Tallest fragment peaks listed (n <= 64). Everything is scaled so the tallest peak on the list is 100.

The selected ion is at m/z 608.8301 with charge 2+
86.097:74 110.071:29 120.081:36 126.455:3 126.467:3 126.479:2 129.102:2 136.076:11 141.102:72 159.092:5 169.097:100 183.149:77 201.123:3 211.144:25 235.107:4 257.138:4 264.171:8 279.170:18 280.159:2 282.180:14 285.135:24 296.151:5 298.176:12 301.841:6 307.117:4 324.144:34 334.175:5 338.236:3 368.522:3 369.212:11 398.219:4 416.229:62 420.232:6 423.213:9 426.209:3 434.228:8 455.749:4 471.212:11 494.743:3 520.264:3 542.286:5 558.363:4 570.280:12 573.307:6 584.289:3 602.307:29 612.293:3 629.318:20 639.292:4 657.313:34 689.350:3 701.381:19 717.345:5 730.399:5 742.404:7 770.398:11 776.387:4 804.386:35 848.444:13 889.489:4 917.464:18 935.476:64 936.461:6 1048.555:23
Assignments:
279.170	y2
416.229	y3
602.307	y4
701.381	y5
848.444	y6
935.476	y7
1048.555	y8
573.307	y9^2
169.097	b2
282.180	b3
369.212	b4
398.219	y3-18
917.464	y7-18
264.171	b3-18
141.102	a2
183.149	int PI-28
201.123	int IS
211.144	int PI
235.107	int SF
257.138	int HF-28
285.135	int HF
296.151	int WH-28
298.176	int PIS
324.144	int WH
334.175	int SFV
423.213	int VWH
471.212	int WHF
570.280	int FVWH
86.097	imm L/I
110.071	imm H
120.081	imm F
159.092	imm W
Likeliest peptide: APISFVWHFI - near certain, 99%
Modified residues: none; Molecular formula: C63H85N13O12; Calculated mass: 1215.6441 Da; Intensity explained: 79%; Bond coverage: 8 of 9; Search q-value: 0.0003; Source protein: Bet v1-like protein (SMACR_00808, A0A8S8ZYQ9); Location: 22-31; Species: Sordaria macrospora; Measured neutral mass: 1215.646 Da; Cleavage: one end was not made by the enzyme

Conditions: organism=Sordaria macrospora. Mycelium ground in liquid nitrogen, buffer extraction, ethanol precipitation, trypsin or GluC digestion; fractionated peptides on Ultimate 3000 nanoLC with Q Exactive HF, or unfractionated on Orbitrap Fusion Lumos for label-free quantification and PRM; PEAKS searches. Sample details: strain: R19027 (wild type); genotype: wild type; genome: PRJNA391581; material: mycelium; time: 7 days; medium: BMM liquid medium; method: trypsin digestion, pH 8. The protease used was trypsin.